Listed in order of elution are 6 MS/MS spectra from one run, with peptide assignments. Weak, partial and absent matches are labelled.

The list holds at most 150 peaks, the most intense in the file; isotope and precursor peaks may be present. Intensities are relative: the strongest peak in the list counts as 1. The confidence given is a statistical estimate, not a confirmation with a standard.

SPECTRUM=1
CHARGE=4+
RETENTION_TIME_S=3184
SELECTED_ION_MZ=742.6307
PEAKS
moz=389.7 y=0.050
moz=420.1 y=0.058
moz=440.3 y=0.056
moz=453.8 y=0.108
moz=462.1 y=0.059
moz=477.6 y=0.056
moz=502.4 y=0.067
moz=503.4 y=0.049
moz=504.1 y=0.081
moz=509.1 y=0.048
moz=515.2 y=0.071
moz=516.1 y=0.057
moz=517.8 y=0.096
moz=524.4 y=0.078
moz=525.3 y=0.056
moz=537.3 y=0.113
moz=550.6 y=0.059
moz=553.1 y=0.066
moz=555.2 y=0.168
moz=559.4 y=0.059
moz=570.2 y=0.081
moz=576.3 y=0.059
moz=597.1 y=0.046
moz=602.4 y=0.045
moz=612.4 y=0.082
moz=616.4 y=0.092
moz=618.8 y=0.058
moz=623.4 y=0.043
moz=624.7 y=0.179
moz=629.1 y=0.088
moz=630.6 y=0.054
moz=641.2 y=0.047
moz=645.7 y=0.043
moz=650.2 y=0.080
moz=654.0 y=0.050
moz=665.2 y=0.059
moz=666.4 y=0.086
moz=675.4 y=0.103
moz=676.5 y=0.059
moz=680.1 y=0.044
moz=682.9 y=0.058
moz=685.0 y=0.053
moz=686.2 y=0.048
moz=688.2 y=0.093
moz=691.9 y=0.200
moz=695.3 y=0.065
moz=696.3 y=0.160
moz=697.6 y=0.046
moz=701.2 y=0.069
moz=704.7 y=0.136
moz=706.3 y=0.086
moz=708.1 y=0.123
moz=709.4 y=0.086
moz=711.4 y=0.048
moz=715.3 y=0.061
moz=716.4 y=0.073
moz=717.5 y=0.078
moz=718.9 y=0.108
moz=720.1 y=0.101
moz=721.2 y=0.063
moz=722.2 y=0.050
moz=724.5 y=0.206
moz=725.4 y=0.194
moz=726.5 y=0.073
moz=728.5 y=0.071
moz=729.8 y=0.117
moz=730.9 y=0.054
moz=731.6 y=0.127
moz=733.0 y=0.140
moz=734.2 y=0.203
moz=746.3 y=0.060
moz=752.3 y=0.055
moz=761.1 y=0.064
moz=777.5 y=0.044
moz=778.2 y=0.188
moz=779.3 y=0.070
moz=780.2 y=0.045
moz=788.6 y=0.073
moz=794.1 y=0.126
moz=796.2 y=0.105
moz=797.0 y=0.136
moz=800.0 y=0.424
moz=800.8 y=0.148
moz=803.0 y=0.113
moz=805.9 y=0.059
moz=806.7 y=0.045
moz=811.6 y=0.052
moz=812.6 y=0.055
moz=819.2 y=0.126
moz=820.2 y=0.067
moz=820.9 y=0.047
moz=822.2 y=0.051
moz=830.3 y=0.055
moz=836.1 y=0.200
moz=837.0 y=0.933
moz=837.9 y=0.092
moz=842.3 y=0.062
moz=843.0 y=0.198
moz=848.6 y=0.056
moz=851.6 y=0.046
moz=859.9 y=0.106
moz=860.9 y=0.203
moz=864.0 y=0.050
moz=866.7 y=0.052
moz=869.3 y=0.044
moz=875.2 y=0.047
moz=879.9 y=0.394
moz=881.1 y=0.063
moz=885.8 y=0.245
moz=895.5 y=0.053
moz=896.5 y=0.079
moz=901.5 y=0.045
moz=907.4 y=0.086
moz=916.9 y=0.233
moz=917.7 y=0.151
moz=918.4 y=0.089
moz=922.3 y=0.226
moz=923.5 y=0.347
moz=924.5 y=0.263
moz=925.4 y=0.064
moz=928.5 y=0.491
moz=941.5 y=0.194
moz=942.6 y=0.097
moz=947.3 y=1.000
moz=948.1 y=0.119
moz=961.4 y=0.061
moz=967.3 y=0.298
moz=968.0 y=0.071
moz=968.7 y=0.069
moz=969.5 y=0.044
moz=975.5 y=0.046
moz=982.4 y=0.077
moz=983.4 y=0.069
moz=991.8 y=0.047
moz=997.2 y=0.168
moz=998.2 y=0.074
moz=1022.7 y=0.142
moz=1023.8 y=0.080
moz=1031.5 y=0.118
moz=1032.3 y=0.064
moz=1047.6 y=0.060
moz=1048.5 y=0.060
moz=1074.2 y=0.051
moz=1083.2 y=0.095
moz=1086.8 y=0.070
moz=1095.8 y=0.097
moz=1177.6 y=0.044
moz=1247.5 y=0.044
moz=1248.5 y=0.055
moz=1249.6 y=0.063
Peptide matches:
1. KALQEAHQQ[Deamidated]TLDDLQAEEDKVNTLTK: tentative
2. KALQEAHQ[Deamidated]QTLDDLQAEEDKVNTLTK: speculative
3. KALQEAHQQTLDDLQ[Deamidated]AEEDKVNTLTK: speculative
4. KALQEAHQQTLDDLQAEEDKVNTLTK at M+1: speculative
Interpreted peaks for the leading candidate:
y5: 576.3
y6: 675.4
y8: 918.4
y9: 1047.6
y15++: 859.9
y16++: 916.9
y17++: 967.3
y18++: 1031.5
y19++: 1095.8
y21+++: 800.0
y24+++: 923.5
y25+++: 947.3
b5: 570.2
b7: 778.2
b8++: 453.8
b11: 1249.6
b14++: 797.0
b15++: 860.9
b19++: 1083.2
y23-H2O+++: 879.9
y6 13C: 676.5
b7 13C: 779.3

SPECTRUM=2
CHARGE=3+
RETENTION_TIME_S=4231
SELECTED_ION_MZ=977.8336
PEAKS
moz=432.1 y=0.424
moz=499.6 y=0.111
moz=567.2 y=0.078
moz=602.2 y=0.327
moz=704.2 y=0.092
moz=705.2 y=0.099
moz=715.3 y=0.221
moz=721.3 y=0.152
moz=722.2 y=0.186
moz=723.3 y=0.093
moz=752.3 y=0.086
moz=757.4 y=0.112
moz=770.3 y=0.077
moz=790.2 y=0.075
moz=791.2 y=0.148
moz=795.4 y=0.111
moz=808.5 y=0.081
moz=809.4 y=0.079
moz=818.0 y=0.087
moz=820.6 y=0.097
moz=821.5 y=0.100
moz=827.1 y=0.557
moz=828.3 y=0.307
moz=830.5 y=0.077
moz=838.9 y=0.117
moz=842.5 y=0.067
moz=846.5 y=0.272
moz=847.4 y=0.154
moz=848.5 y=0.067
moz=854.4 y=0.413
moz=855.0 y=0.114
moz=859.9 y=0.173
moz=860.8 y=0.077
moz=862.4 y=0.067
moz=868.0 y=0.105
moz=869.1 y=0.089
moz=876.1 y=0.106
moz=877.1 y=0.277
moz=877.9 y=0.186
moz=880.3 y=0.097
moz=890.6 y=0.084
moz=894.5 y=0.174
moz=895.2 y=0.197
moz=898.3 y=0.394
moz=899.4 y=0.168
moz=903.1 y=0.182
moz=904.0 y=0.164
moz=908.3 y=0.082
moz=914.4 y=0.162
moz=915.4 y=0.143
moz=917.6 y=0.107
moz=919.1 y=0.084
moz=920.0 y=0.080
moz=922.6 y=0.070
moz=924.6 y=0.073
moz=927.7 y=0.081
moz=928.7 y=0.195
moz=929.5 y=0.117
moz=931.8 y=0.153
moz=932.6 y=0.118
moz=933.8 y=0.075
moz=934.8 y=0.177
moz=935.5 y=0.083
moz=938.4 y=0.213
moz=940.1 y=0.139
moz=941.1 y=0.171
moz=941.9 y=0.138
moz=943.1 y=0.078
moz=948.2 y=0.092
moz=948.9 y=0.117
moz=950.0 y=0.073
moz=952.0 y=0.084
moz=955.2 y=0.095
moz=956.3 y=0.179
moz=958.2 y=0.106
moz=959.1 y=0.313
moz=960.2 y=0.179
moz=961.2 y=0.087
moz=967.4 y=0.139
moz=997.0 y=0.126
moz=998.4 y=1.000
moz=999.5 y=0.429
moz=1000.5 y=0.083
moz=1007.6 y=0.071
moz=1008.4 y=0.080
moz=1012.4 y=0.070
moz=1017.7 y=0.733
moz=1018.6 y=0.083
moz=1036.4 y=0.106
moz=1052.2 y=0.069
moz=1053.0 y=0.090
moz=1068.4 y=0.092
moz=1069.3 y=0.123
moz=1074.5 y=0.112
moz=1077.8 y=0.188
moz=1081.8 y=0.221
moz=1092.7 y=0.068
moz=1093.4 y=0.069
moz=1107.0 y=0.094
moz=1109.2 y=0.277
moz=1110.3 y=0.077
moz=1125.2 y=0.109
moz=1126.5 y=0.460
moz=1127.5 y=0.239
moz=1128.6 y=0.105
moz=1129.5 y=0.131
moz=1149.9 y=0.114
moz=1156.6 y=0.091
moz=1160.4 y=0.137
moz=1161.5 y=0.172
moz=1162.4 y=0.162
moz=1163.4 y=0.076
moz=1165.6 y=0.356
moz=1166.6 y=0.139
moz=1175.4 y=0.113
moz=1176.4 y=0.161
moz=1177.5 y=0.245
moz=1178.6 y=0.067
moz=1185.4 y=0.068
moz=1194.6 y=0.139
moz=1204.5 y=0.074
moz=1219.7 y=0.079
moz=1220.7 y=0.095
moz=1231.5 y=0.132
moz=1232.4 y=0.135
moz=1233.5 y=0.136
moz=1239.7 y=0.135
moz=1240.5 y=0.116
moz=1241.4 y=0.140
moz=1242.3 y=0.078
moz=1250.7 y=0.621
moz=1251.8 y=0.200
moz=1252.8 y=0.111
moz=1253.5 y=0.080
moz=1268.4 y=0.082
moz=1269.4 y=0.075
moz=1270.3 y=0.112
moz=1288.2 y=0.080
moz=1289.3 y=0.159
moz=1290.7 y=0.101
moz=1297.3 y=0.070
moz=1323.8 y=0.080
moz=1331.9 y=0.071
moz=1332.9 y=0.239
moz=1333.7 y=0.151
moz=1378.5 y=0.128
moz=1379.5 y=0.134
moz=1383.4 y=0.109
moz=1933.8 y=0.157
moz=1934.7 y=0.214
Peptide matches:
1. GPSGEP[Oxidation]GTAGAP[Oxidation]GTAGPQGLLGAP[Oxidation]GILGLP[Oxidation]GSR: tentative
Interpreted peaks:
y4: 432.1
y6: 602.2
y7: 715.3
y8: 828.3
y10: 998.4
y12: 1126.5
y17++: 818.0
y18++: 846.5
y22++: 1017.7
b9: 770.3
b10: 827.1
b11: 898.3
b13: 1068.4
b19++: 790.2
b22++: 931.8
b23: 1933.8
b23++: 967.4
b26++: 1109.2
b27++: 1165.6
b29++: 1250.7
y22-H2O++: 1008.4
b11-H2O: 880.3
b21-H2O++: 894.5
b11 13C: 899.4
y10 13C: 999.5
y12 13C: 1127.5
b23 13C: 1934.7

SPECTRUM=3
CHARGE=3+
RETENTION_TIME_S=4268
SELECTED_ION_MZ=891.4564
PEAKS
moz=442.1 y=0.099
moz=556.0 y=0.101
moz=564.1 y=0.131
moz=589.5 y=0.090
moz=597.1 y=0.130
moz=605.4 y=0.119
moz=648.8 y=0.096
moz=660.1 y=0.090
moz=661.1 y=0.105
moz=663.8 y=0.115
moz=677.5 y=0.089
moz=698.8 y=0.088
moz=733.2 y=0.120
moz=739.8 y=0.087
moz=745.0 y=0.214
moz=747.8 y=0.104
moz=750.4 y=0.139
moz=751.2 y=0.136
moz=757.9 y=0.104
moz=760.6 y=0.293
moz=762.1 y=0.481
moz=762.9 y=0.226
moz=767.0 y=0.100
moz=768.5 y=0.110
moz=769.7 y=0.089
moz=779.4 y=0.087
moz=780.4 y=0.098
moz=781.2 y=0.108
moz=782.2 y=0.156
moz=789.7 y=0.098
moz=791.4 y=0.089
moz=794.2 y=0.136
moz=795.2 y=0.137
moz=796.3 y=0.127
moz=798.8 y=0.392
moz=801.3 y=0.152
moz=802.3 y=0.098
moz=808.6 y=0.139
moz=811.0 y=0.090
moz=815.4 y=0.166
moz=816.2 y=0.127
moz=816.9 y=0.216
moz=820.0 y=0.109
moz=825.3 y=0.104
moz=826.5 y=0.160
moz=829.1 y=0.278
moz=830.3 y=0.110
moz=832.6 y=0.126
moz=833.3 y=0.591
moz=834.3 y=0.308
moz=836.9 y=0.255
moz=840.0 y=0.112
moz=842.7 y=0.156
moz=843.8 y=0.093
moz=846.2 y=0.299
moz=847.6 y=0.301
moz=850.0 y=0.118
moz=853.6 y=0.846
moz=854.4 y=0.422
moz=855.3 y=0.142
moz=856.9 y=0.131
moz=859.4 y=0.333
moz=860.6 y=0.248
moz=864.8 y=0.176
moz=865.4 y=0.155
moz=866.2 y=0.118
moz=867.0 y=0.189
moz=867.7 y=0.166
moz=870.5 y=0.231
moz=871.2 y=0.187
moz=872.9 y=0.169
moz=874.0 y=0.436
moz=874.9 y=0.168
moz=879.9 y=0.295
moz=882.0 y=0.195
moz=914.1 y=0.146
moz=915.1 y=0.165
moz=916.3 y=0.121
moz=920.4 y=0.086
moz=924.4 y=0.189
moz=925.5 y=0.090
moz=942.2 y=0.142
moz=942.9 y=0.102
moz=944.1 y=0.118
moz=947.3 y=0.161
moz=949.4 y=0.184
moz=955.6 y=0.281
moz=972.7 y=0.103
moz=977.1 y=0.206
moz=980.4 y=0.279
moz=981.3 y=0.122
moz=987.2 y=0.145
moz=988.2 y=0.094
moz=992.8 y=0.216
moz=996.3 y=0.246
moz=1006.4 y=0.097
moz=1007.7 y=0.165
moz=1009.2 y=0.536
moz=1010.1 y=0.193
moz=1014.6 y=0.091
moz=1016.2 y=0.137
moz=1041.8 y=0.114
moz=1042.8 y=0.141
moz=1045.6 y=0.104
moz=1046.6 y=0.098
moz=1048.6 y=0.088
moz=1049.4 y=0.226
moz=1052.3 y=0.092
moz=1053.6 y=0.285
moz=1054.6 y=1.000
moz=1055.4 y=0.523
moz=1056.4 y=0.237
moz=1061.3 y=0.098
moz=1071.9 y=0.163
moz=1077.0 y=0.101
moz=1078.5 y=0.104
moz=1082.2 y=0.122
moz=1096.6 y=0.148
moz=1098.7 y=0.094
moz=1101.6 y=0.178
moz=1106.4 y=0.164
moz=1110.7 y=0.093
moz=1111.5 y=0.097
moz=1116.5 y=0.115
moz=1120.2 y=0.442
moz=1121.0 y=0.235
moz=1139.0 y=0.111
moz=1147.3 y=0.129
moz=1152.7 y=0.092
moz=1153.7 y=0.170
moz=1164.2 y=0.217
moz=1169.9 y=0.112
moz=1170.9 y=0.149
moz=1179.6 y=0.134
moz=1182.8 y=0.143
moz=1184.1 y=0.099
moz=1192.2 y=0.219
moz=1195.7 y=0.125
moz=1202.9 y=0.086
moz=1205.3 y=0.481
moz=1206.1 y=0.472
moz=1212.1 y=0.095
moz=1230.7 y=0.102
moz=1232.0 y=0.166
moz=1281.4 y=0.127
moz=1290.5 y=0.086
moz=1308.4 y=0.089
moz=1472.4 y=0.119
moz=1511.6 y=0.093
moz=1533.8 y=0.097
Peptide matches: not identified

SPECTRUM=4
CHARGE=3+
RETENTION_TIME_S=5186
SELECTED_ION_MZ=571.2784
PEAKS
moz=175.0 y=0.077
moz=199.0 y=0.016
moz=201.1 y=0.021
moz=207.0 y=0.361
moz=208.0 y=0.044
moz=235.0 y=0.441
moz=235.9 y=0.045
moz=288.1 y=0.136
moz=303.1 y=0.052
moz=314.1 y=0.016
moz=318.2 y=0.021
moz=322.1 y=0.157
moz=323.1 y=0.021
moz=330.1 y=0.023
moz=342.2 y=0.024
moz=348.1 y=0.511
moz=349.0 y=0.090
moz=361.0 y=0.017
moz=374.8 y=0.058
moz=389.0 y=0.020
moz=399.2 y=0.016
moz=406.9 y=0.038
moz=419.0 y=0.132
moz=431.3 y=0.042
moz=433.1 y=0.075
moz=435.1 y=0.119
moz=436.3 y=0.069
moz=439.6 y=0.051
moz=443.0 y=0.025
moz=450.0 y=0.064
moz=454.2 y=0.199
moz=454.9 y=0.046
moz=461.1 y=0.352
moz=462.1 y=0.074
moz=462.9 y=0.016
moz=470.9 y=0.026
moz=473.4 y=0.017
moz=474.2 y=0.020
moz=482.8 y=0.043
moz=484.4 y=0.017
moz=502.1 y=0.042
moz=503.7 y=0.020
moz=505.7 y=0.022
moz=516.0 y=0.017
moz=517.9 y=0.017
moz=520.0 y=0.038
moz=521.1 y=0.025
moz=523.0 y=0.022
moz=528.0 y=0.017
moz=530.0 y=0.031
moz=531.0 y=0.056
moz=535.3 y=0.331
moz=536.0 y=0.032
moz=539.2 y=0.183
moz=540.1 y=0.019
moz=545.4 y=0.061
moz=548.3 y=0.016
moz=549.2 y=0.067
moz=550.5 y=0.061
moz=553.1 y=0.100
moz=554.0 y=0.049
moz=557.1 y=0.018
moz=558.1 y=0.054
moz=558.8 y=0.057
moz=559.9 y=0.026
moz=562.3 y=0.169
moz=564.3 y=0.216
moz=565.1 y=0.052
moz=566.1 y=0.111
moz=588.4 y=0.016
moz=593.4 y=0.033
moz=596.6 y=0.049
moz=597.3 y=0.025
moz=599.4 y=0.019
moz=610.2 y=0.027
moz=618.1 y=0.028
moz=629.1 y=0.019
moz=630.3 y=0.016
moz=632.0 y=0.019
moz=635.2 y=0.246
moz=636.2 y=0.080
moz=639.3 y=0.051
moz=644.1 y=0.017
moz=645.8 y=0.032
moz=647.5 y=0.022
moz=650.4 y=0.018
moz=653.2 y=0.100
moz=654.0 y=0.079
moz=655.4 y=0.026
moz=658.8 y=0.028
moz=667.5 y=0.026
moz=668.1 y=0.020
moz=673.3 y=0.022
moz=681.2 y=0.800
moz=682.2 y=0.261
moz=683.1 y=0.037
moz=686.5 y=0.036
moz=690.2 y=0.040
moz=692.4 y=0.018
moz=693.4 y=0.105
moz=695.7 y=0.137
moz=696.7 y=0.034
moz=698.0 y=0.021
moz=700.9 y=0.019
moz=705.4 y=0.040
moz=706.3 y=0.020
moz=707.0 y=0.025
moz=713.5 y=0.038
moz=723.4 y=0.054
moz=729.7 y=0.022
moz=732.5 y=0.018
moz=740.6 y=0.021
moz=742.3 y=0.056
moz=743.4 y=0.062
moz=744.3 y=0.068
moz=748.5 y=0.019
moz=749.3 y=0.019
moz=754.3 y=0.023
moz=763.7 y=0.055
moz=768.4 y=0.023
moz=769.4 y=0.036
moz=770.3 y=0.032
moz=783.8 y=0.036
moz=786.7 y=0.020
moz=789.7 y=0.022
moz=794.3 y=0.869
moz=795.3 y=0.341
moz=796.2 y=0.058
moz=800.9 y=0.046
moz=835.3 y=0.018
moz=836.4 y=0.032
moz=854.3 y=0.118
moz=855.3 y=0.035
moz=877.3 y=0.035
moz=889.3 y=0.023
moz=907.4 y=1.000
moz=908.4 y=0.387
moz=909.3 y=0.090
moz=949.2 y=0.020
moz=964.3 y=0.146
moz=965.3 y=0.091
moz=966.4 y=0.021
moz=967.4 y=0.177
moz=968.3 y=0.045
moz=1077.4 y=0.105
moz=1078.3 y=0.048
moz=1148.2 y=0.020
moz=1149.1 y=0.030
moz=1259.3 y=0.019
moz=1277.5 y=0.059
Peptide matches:
1. ADGYIDAEELAEIFR: good
Interpreted peaks:
y1: 175.0
y2: 322.1
y3: 435.1
y4: 564.3
y11++: 653.2
b8: 835.3
b9: 964.3
b10: 1077.4
b12: 1277.5
b13++: 695.7
b5-H2O: 502.1
y9++ or b10++: 539.2
b6 or y5: 635.2
y4 13C: 565.1
b9 13C: 965.3
b10 13C: 1078.3

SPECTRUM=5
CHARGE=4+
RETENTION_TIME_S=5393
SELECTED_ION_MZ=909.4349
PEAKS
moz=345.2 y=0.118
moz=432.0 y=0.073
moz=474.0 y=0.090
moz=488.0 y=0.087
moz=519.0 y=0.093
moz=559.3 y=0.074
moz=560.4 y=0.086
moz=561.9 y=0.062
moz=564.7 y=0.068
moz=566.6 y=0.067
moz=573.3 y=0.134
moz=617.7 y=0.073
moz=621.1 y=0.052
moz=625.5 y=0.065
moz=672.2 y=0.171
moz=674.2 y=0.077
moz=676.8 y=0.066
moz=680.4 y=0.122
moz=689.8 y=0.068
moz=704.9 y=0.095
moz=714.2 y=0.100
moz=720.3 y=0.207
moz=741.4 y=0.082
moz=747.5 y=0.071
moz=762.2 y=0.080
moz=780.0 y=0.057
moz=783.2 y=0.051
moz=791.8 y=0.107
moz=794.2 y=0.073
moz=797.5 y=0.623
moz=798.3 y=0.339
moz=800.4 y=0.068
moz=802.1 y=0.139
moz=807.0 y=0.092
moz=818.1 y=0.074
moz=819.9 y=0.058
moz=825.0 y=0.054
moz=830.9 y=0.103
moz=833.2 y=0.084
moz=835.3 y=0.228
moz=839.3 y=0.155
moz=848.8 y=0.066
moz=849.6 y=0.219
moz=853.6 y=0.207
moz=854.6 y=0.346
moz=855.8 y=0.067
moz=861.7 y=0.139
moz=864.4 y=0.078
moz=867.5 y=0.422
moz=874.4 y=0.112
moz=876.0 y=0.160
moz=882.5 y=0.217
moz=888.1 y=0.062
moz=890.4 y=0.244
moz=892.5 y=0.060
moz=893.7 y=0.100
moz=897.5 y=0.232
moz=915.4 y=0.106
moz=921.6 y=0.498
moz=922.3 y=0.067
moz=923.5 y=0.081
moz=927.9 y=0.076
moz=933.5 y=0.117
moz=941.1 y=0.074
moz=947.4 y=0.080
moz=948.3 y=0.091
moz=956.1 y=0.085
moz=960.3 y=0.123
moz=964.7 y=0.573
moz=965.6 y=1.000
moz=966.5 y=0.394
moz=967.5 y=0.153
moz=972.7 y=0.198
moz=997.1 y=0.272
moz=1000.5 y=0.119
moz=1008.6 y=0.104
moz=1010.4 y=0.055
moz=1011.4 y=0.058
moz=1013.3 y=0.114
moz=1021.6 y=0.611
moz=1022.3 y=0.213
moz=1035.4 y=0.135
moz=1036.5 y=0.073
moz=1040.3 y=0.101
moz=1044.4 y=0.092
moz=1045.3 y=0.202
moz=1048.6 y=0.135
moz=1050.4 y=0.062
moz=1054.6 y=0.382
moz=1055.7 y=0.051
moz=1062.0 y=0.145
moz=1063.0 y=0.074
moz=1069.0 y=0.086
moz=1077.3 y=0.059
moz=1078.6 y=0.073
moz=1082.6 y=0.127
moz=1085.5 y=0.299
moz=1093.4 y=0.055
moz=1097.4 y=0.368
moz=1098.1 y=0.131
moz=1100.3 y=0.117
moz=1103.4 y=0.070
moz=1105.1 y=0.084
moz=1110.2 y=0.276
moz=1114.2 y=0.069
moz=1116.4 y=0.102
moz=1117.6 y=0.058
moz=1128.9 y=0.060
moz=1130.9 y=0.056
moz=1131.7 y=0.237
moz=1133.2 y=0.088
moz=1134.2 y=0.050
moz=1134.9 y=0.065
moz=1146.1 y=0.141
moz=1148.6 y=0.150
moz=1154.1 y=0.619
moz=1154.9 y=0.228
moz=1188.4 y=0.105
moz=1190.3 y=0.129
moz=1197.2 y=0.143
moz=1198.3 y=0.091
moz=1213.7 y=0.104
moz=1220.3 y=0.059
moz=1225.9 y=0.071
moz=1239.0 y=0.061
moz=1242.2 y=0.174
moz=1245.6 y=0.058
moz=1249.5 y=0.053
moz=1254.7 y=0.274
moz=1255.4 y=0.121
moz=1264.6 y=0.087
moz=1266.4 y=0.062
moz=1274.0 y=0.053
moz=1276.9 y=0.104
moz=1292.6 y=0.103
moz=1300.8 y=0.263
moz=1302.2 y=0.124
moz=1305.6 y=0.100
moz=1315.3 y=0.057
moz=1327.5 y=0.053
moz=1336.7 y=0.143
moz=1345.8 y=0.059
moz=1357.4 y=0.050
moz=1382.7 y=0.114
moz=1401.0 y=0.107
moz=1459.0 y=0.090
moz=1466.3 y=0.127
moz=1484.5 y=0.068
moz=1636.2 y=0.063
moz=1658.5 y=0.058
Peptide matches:
1. KIEFEQFLPMMQAISNN[Deamidated]KDQGGYEDFVEGLR: tentative
2. KIEFEQFLPMMQAISNNKDQ[Deamidated]GGYEDFVEGLR: speculative
3. KIEFEQFLPMMQAISN[Deamidated]NKDQGGYEDFVEGLR: speculative
Too few site-determining ions to place the modification firmly.
Interpreted peaks for the leading candidate:
y3: 345.2
y5: 573.3
y6: 720.3
y8: 964.7
y14++: 807.0
y15++: 864.4
y16++: 921.6
y18++: 1021.6
y23++: 1300.8
y23+++: 867.5
y24++: 1357.4
y26+++: 997.1
b8: 1035.4
b13++: 797.5
b15++: 897.5
b22++: 1254.7
b24++: 1401.0
b27+++: 1054.6
y8-NH3: 947.4
y7 or y22+++: 835.3
b8 13C: 1036.5

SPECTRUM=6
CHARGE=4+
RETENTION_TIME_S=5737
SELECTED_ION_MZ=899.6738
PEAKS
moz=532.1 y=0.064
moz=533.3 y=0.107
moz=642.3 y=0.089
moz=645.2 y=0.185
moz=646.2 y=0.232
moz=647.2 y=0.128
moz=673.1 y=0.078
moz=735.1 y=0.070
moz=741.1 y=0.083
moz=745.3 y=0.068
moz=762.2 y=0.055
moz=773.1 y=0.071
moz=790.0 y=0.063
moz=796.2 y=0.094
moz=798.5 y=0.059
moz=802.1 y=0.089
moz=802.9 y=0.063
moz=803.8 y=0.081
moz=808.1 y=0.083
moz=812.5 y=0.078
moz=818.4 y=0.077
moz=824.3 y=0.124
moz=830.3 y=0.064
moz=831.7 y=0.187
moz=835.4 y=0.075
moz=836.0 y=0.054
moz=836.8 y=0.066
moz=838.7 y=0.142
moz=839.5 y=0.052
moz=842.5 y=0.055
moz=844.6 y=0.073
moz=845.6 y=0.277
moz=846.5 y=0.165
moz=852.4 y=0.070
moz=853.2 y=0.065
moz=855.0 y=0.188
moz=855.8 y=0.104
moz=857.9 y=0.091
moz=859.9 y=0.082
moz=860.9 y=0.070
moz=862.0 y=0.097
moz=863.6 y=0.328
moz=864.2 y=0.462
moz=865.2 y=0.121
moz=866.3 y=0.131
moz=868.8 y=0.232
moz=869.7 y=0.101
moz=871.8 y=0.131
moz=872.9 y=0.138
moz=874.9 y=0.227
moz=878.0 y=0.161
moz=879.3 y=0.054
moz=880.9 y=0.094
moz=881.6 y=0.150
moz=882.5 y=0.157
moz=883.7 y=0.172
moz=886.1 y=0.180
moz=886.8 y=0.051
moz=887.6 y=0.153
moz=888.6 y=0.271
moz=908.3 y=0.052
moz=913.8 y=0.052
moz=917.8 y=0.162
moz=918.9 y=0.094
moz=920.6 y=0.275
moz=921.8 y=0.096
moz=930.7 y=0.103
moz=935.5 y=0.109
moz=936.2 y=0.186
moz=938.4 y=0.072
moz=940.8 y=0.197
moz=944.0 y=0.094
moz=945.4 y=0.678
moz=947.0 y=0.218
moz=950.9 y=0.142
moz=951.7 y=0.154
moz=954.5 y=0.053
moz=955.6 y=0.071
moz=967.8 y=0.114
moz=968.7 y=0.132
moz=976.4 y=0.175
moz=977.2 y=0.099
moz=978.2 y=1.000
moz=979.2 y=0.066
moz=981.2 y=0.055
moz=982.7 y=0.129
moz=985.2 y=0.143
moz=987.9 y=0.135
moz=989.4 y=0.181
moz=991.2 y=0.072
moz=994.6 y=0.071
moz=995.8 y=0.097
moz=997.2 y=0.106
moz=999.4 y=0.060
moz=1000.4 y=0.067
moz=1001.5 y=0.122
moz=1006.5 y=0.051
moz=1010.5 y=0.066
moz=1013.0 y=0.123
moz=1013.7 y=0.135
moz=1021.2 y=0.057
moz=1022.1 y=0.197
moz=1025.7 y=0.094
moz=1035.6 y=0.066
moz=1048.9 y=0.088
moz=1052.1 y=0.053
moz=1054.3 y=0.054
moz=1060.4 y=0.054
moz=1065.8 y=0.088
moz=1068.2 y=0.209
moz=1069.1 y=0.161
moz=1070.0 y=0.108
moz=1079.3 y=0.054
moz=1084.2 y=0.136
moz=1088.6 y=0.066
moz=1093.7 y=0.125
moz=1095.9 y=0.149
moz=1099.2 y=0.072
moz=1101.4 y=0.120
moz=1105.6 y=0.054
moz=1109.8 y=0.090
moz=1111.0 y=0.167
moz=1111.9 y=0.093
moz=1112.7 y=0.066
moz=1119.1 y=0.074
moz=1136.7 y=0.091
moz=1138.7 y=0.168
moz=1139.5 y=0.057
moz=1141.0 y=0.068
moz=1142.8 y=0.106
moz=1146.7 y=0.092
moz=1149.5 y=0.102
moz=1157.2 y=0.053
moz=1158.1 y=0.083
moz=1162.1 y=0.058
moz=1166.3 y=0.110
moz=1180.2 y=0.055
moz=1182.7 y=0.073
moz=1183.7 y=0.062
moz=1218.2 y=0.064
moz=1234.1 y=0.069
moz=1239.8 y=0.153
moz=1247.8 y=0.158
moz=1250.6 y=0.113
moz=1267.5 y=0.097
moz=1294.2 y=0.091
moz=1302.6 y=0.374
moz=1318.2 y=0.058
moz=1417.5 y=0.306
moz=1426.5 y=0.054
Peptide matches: no confident match

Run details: Proteins were proteolysed with trypsin. Fragmentation: CID. Fragment m/z values are accurate only to about 0.5.